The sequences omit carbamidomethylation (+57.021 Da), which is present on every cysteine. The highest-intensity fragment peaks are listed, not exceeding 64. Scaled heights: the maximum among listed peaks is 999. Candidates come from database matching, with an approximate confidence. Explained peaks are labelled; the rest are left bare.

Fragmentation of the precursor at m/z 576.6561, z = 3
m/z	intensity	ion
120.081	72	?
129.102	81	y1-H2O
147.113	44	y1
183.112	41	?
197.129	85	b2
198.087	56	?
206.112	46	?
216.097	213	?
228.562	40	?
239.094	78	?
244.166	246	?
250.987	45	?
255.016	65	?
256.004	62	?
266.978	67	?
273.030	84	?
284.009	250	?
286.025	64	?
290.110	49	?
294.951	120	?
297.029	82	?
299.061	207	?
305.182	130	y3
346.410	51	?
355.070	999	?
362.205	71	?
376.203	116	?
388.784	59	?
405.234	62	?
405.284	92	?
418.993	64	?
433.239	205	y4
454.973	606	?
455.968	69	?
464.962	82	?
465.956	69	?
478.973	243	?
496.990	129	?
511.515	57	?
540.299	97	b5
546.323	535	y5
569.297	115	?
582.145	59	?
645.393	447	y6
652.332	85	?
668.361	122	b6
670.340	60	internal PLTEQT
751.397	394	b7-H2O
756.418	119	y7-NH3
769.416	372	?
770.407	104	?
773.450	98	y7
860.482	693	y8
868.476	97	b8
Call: VPLTEQTVSQVLQSAK
Certainty: very high, 99%
Calculated mass: 1726.9465 Da | Precursor mass error: -0.0 ppm | Explained intensity: 37% | Cleavages seen: 10 of 15 | Species: Homo sapiens | Neutral mass: 1726.946 Da

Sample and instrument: Source species: Homo sapiens. Peptides were fragmented with HCD.